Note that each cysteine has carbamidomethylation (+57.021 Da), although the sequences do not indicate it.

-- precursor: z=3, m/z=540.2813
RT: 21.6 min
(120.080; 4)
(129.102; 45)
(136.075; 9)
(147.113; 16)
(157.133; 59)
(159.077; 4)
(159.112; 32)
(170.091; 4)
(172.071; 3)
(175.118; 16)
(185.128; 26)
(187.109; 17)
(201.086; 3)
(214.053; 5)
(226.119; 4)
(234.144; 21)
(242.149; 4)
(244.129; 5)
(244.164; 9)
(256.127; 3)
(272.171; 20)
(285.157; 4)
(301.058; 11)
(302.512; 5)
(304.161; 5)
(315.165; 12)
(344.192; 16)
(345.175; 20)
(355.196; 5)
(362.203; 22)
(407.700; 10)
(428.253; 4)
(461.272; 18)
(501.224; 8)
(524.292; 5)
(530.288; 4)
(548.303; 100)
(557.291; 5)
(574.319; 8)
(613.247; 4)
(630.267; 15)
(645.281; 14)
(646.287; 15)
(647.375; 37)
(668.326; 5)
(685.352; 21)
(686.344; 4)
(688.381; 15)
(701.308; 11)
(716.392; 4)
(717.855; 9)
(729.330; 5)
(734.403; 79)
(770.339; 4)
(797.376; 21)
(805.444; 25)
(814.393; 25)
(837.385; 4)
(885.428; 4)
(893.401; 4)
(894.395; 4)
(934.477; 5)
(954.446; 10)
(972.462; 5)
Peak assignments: 129.102 y(1)-H2O+; 147.113 y(1)+; 157.133 a(2)+; 159.077 int. AS; 159.112 int. SV-CO; 185.128 b(2)+; 187.109 int. SV; 201.086 int. EA; 234.144 y(2)+; 244.129 int. KD; 315.165 int. SVQ; 344.192 y(3)-H2O+; 345.175 y(3)-NH3+; 362.203 y(3)+; 407.700 b(7)++; 428.253 b(4)+; 461.272 y(4)+; 530.288 y(5)-H2O+; 548.303 y(5)+; 557.291 b(5)+; 647.375 y(6)+; 668.326 b(6)-NH3+; 685.352 b(6)+; 716.392 y(7)-H2O+; 717.855 y(13)++; 734.403 y(7)+; 805.444 y(8)+; 814.393 b(7)+; 885.428 b(8)+; 934.477 y(9)+; 954.446 b(9)-H2O+; 972.462 b(9)+
Call: ALKDEQEASVSVQSK (0.99)
Mods: none
Chemical formula: C67H115N19O27
Intensity explained: 73%
Bonds covered: 12 of 14
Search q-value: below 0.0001

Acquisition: Derived from Nasonia vitripennis. enzyme=trypsin. MS instrument: Q Exactive HF.